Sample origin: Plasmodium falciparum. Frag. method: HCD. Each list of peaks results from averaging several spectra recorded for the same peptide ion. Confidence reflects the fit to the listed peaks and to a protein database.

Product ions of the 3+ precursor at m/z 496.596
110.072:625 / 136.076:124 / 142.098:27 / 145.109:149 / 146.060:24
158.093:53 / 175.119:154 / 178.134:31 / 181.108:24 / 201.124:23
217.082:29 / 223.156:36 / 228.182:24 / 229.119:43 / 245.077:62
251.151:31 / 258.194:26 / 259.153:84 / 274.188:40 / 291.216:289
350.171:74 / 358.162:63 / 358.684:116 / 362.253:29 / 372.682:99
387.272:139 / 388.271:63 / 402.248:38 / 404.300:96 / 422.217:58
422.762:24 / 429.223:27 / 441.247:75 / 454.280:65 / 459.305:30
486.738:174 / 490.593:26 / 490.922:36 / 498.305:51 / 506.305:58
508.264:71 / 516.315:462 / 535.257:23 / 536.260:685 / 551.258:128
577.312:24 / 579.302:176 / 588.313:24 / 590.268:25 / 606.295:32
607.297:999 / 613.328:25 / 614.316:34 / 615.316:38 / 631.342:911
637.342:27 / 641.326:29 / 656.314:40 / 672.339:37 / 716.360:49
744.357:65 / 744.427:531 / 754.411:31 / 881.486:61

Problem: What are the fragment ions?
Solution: 175.119 = y1, 274.188 = y2, 387.272 = y3, 516.315 = y4, 631.342 = y5, 744.427 = y6, 881.486 = y7, 441.247 = y7++, 615.316 = y10++, 259.153 = b1, 422.217 = b2, 536.260 = b3, 607.297 = b4, 744.357 = b5, 372.682 = b5++, 429.223 = b6++, 486.738 = b7++, 551.258 = b8++, 158.093 = y1-NH3, 498.305 = y4-H2O, 613.328 = y5-H2O, 614.316 = y5-NH3, 590.268 = b4-NH3, 508.264 = a3, 579.302 = a4, 716.360 = a5, 490.593 = prec-H2O+++, 490.922 = prec-NH3+++, 201.124 = internal ID-CO, 217.082 = internal DE-CO, 223.156 = internal HI-CO, 229.119 = internal ID, 245.077 = internal DE, 251.151 = internal HI, 358.162 = internal IDE, 110.072 = immonium H, 136.076 = immonium Y, 145.109 = intact tag, 388.271 = y3 13C

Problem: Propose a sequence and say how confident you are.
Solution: [+144.1021]-NYNAHIDELVR [very high]